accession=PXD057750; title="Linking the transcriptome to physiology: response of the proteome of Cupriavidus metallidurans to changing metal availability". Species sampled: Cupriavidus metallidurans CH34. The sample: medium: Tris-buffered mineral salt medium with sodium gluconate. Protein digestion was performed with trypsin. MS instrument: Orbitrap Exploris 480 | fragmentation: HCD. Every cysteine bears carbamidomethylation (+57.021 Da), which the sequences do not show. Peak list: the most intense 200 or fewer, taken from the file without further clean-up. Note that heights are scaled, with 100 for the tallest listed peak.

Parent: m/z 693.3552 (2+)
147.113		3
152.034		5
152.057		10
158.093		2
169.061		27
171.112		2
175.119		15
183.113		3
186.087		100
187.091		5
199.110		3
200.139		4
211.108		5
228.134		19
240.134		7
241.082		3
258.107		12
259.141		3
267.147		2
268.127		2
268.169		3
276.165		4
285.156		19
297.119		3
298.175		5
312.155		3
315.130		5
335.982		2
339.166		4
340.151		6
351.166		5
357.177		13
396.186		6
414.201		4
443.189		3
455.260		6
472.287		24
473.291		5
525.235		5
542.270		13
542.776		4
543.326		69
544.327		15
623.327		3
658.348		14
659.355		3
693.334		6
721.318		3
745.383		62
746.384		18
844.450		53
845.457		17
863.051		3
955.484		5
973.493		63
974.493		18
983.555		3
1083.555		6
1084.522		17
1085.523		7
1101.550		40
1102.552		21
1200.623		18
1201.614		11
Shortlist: {"GQVQEVSDAPVTR": "99%"}
Chemical formula: C57H96N18O22 | Precursor error: +0.9 ppm | Matched intensity: 87% | Backbone bonds with an ion: 10 of 12 | Protein match: Xanthine dehydrogenase, iron-sulfur cluster and FAD-binding subunit A (xdhA, Q1LPZ7) | Location: 12-24 | Taxon: Cupriavidus metallidurans
Ions assigned: y1 at 175.119, y2 at 276.165, y4 at 472.287, y5 at 543.326, y6 at 658.348, y7 at 745.383, y8 at 844.450, y9 at 973.493, y10 at 1101.550, y11 at 1200.623, b2 at 186.087, b3 at 285.156, y2-NH3 at 259.141, y4-NH3 at 455.260, y9-H2O at 955.484, y10-NH3 at 1084.522, y10-H2O++ at 542.270, b2-NH3 at 169.061, b3-H2O at 267.147, b3-NH3 at 268.127, b4-NH3 at 396.186, b5-NH3 at 525.235, a2 at 158.093, int. QV-CO at 200.139, int. QV at 228.134, int. QE at 258.107, int. PVT at 298.175, int. VQE-H2O at 339.166, int. VQE at 357.177, b2 isotope at 187.091, y4 isotope at 473.291, y10-H2O++ isotope at 542.776, y5 isotope at 544.327, y6 isotope at 659.355, y7 isotope at 746.384, y8 isotope at 845.457, y9 isotope at 974.493, y10-NH3 isotope at 1085.523, y10 isotope at 1102.552